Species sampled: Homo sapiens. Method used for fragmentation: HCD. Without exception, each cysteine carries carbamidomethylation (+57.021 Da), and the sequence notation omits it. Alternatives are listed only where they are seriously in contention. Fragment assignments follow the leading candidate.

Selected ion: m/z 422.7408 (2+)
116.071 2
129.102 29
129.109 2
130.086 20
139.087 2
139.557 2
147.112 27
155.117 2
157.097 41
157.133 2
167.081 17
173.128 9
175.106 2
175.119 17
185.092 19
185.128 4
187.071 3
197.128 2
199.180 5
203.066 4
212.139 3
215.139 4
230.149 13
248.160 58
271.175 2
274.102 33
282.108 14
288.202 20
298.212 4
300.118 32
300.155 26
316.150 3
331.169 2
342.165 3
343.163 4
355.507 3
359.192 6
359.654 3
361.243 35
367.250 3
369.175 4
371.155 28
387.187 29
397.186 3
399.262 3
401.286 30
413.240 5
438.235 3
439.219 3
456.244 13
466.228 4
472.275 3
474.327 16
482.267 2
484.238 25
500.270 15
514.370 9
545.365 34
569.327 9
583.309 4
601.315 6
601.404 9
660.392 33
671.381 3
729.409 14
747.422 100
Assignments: 129.102 (y1-H2O), 130.086 (y1-NH3), 147.112 (y1), 157.097 (a2), 157.133 (int. AL-CO), 167.081 (b2-H2O), 185.092 (b2), 185.128 (int. AL), 187.071 (int. DA), 197.128 (int. LT-H2O), 203.066 (int. SD), 215.139 (int. LT), 230.149 (y2-H2O), 248.160 (y2), 274.102 (int. SDA), 282.108 (b3-H2O), 298.212 (int. ALL), 300.118 (b3), 300.155 (int. DAL), 343.163 (a4), 361.243 (y3), 371.155 (b4), 387.187 (int. SDAL), 399.262 (int. ALLT), 413.240 (int. DALL), 456.244 (a5), 466.228 (b5-H2O), 474.327 (y4), 484.238 (b5), 545.365 (y5), 660.392 (y6), 729.409 (y7-H2O), 747.422 (y7)
Peptide: PSDALLTK
How sure: 99%
Runners-up: none
Elemental formula: C37H65N9O13 | Calculated monoisotopic mass: 843.4702 Da | Intensity explained: 78% | Protein: Caspase recruitment domain-containing protein 8 (CARD8, Q9Y2G2) | Taxon: Homo sapiens